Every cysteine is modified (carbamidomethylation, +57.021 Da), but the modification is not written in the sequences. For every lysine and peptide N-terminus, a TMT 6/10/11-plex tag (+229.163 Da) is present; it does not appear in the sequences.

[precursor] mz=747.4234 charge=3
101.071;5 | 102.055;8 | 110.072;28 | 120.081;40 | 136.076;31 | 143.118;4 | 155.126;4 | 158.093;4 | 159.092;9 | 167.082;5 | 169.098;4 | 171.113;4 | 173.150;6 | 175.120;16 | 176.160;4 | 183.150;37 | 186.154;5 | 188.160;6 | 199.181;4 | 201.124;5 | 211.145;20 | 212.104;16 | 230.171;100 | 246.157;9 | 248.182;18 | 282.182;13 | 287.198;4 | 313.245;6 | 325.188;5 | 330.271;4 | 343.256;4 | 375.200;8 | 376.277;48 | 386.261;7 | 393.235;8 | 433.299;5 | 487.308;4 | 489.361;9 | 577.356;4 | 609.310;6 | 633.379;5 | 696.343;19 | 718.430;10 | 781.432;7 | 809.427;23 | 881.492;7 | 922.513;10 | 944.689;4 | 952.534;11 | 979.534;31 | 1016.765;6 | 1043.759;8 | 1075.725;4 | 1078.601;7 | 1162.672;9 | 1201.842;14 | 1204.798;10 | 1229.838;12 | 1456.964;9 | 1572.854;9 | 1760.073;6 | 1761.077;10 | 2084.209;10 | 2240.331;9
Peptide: YSESLLGVPIAYDNIK 0.99
Calculated mass: 2239.2506 Da | Mass error: -1.0 ppm | Intensity explained: 46% | Bond coverage: 12 of 15 | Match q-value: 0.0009 | Source protein: DNA-directed RNA polymerase I subunit RPA43 (POLR1F, Q3B726) | Position in protein: 82-97 | Organism: Homo sapiens | Observed mass: 2239.248 Da | Order not shown by the fragments: S2-E3, P9-I10, D13-N14
Assignments:
101.071;5 <?> | 102.055;8 <E immonium> | 110.072;28 <?> | 120.081;40 <?> | 136.076;31 <Y immonium> | 143.118;4 <?> | 155.126;4 <?> | 158.093;4 <?> | 159.092;9 <?> | 167.082;5 <?> | 169.098;4 <?> | 171.113;4 <?> | 173.150;6 <?> | 175.120;16 <?> | 176.160;4 <?> | 183.150;37 <?> | 186.154;5 <?> | 188.160;6 <?> | 199.181;4 <?> | 201.124;5 <?> | 211.145;20 <?> | 212.104;16 <?> | 230.171;100 <whole tag> | 246.157;9 <?> | 248.182;18 <?> | 282.182;13 <int(PIA)> | 287.198;4 <?> | 313.245;6 <?> | 325.188;5 <?> | 330.271;4 <?> | 343.256;4 <?> | 375.200;8 <?> | 376.277;48 <y1> | 386.261;7 <?> | 393.235;8 <b1> | 433.299;5 <?> | 487.308;4 <?> | 489.361;9 <y2> | 577.356;4 <?> | 609.310;6 <b3> | 633.379;5 <?> | 696.343;19 <b4> | 718.430;10 <y4> | 781.432;7 <a5> | 809.427;23 <b5> | 881.492;7 <y5> | 922.513;10 <b6> | 944.689;4 <?> | 952.534;11 <y6> | 979.534;31 <b7> | 1016.765;6 <?> | 1043.759;8 <?> | 1075.725;4 <?> | 1078.601;7 <b8> | 1162.672;9 <y8> | 1201.842;14 <?> | 1204.798;10 <?> | 1229.838;12 <?> | 1456.964;9 <?> | 1572.854;9 <?> | 1760.073;6 <?> | 1761.077;10 <?> | 2084.209;10 <?> | 2240.331;9 <?>

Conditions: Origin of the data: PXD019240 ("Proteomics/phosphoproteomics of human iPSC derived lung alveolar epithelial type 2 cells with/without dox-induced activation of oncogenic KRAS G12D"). The biological source of the sample is Homo sapiens. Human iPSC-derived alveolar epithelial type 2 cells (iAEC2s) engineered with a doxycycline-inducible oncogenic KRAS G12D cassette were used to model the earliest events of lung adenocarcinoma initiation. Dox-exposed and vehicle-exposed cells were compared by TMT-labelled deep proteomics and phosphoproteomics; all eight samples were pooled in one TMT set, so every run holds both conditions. Experimental condition: strain: iPSC line with NKX2-1 GFP and SFTPC tdTomato reporters; material: iPSC-derived alveolar epithelial type 2 cells; genotype: doxycycline-inducible KRAS G12D in AAVS1; extract: whole proteome; tmt mix: doxycycline vs vehicle. For digestion, trypsin was used. These spectra were measured on Q Exactive HF-X. Charge deconvolution was applied to those fragments whose charge was readable.